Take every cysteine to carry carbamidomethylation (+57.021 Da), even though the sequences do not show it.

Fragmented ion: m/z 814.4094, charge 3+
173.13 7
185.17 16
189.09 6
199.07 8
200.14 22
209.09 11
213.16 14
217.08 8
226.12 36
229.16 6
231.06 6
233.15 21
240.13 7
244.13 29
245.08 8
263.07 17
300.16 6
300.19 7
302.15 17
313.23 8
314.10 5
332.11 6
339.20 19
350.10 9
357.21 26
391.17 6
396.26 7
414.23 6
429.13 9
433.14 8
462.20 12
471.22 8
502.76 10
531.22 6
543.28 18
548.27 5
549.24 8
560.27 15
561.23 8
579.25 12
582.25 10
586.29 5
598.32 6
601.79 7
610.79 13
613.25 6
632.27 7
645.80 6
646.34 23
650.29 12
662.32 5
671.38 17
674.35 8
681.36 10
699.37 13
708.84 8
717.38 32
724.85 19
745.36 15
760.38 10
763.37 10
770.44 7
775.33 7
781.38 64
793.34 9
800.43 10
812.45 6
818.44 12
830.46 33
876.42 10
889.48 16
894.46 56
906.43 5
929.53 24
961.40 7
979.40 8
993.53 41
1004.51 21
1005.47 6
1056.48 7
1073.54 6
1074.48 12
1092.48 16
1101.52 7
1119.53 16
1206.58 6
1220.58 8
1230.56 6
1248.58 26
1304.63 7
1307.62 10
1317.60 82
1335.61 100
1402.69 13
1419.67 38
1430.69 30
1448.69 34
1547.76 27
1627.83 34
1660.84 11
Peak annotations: y2 +TL at 233.15 | y5 +M(+15.99)DS at 582.25 | y7 +AK at 781.38 | y8 +I at 894.46 | y9 +V at 993.53 | b2 +DK at 244.13 | b3 +L at 357.21 | b4 +G at 414.23 | b5 +E at 543.28 | b6 +K at 671.38 | b7 +F at 818.44 | b8 +A at 889.48 | b9 +D at 1004.51 | b9 2+ at 502.76 | b10 +D at 1119.53 | b10 2+ at 560.27 | b11 +E at 1248.58 | b12 +S at 1335.61 | b13 +I at 1448.69 | b13 2+ at 724.85 | b14 +V at 1547.76 | b15 +I at 1660.84 | y6-CH4SO at 646.34 | y7-CH4SO at 717.38 | y7-H2O at 763.37 | y8-CH4SO at 830.46 | y9-CH4SO at 929.53 | b2-H2O at 226.12 | b3-H2O at 339.20 | b7-H2O at 800.43 | b10-H2O at 1101.52 | b11-H2O at 1230.56 | b12-H2O at 1317.60 | b13-H2O at 1430.69 | a11 at 1220.58 | a12 at 1307.62 | IV-CO internal at 185.17 | ST internal at 189.09 | ES-H2O internal at 199.07 | AK internal at 200.14 | IV internal at 213.16 | ES internal at 217.08 | DD internal at 231.06 | DE internal at 245.08 | M(+15.99)D internal at 263.07 | LGE internal at 300.16 | SIV internal at 300.19 | IAK internal at 313.23 | DES-H2O internal at 314.10 | DES internal at 332.11 | M(+15.99)DS internal at 350.10 | KM(+15.99)D internal at 391.17 | AKM(+15.99)D internal at 462.20
Candidates, best first:
#1 DKLGEKFADDESIVIAKM(+15.99)DSTL (prob. 99%)
Modified residues: oxidation on M18
Theoretical neutral mass: 2440.2043 Da
Error: +0.8 ppm
Share of listed intensity explained: 71%
Cleavages seen: 16 of 21
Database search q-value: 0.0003
Protein match: Protein disulfide-isomerase 2 (pdi-2, Q17770)
Species: Caenorhabditis elegans
Measured neutral mass: 2440.206 Da
Stretches of unproven order: D1-K2, A16-K17, M18-S20, T21-L22

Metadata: The biological material was derived from Caenorhabditis elegans. Sample conditions: strain: syp-4::ha(ie29); gfp::cosa-1(meIs8); genotype: HA-tagged SYP-4, GFP-tagged COSA-1; material: meiotic nuclei from germline; time: young adult (48 hours after L1); medium: peptone-enriched nematode growth medium with E. coli OP50; treatment: bait: anti-HA antibody (SYP-4::HA); extract: anti-HA immunoprecipitation, in-gel digestion. Proteolytic enzyme: chymotrypsin.